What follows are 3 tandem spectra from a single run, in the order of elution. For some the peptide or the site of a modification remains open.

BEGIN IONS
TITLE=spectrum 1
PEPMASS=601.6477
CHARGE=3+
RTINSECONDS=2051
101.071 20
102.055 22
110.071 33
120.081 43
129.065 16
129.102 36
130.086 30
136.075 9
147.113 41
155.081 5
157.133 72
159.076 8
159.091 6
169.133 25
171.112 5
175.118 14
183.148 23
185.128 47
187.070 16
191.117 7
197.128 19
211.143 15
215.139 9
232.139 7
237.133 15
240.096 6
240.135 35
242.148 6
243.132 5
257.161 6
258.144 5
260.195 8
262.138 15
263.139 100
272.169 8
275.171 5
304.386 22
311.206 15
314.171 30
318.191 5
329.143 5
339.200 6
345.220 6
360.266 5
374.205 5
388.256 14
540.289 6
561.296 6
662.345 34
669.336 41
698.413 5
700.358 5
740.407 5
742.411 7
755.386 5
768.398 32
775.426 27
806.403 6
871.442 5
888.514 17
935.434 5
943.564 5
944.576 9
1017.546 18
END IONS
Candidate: HVVFGEVVEGM[+15.9949]DVLQK as its M+1 isotope
Estimated probability: 99%
Calculated monoisotopic mass: 1800.9080 Da; Explained intensity: 34%; Observed mass: 1801.921 Da (M+1 peak); Residues the ladder does not order: H1-V2, V3-G5, G10-V13
Assignments: 101.071 = imm. Q, 102.055 = imm. E, 110.071 = imm. H, 120.081 = imm. F, 129.102 = y1-18, 130.086 = y1-17, 147.113 = y1, 237.133 = b2, 257.161 = y2-18, 258.144 = y2-17, 275.171 = y2, 318.191 = b3-18, 388.256 = y3, 540.289 = b5, 669.336 = b6, 740.407 = a7, 768.398 = b7, 806.403 = y7, 871.442 = y8-64, 935.434 = y8

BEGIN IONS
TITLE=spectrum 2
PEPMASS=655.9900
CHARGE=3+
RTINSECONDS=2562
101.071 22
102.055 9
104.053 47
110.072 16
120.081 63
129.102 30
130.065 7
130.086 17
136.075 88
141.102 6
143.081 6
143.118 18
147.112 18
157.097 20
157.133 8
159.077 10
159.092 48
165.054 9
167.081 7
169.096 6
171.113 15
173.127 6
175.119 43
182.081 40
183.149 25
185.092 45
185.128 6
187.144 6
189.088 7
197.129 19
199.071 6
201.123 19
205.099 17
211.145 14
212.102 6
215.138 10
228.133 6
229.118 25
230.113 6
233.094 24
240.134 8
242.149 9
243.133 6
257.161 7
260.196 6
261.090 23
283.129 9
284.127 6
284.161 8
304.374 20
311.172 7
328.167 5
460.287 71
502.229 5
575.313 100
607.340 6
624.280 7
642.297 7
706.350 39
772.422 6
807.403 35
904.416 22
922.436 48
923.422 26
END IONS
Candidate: EMIQTGISAIDTMN[+0.9840]SVVR
Estimated probability: 90%
Calculated monoisotopic mass: 1964.9547 Da; Explained intensity: 39%; Observed mass: 1964.948 Da; Residues the ladder does not order: E1-M2, I3-Q4, T5-I10, S15-V17
Assignments: 101.071 = imm. Q, 102.055 = a1, 104.053 = imm. M, 175.119 = y1, 233.094 = a2, 257.161 = y2-17, 261.090 = b2, 460.287 = y4, 502.229 = b4, 575.313 = y5, 642.297 = b6-18, 706.350 = y6, 807.403 = y7, 904.416 = y8-18, 922.436 = y8

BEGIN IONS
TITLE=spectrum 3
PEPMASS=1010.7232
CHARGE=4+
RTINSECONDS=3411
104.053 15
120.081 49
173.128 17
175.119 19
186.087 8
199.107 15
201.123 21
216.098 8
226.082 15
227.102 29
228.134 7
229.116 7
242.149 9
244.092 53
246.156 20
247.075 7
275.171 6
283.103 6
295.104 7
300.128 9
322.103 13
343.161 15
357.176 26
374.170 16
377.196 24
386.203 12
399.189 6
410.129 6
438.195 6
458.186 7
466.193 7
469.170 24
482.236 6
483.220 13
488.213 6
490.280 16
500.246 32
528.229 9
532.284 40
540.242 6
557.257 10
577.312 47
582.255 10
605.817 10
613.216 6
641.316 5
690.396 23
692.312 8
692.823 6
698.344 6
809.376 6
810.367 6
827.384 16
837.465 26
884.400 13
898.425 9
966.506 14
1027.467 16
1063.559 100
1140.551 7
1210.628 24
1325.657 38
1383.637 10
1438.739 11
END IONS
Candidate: SLGQNPTEAELQDMINEVDADGN[+0.9840]GTIDFPEFLSLMAR as its M+1 isotope
Estimated probability: 50%
Also possible: SLGQNPTEAELQDMINEVDADGNGTIDFPEFLSLMAR as its M+2 isotope, probability 25%; SLGQNPTEAELQDMIN[+0.9840]EVDADGNGTIDFPEFLSLMAR as its M+1 isotope, probability 10%
The extra dalton could be deamidation or an isotope peak.
Observed mass: 4038.864 Da (M+1 peak)
Assignments for the first candidate: 104.053 = imm. M, 120.081 = imm. F, 173.128 = a2, 175.119 = y1, 186.087 = int. GQ, 199.107 = int. PT, 201.123 = b2, 216.098 = int. QD-28, 227.102 = int. PE, 228.134 = int. IN, 242.149 = int. LQ, 244.092 = int. QD, 246.156 = y2, 247.075 = int. DM, 300.128 = int. GQN, 343.161 = int. NEV, 357.176 = int. LQD, 374.170 = int. FPE, 377.196 = y3, 386.203 = b4, 399.189 = int. PTEA, 458.186 = int. NEVD, 482.236 = b5-18, 483.220 = b5-17, 488.213 = int. LQDM, 490.280 = y4, 500.246 = b5, 528.229 = int. PTEAE, 532.284 = y9^2+, 577.312 = y5, 605.817 = y10^2+, 641.316 = int. PTEAEL, 690.396 = y6, 698.344 = b7, 809.376 = b8-18, 810.367 = b8-17, 827.384 = b8, 837.465 = y7, 898.425 = b9, 966.506 = y8, 1027.467 = b10, 1063.559 = y9, 1140.551 = b11, 1210.628 = y10, 1325.657 = y11, 1383.637 = b13, 1438.739 = y12

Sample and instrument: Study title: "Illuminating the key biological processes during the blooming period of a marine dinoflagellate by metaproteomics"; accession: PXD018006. The sample was sourced from Prorocentrum donghaiense. Trypsin digestion, Strata-X C18 desalting, high-pH reversed-phase fractionation into 10 fractions, each analysed twice by nano-LC-MS/MS on a Q Exactive HF, data-dependent top-30 acquisition, label-free. Experimental condition: material: cells (field phytoplankton); setting: coastal sea, dinoflagellate bloom area; extract: tryptic peptides, high-pH reversed-phase fraction. Proteins were proteolysed with trypsin. Fragmentation by HCD; spectra measured on Q Exactive HF.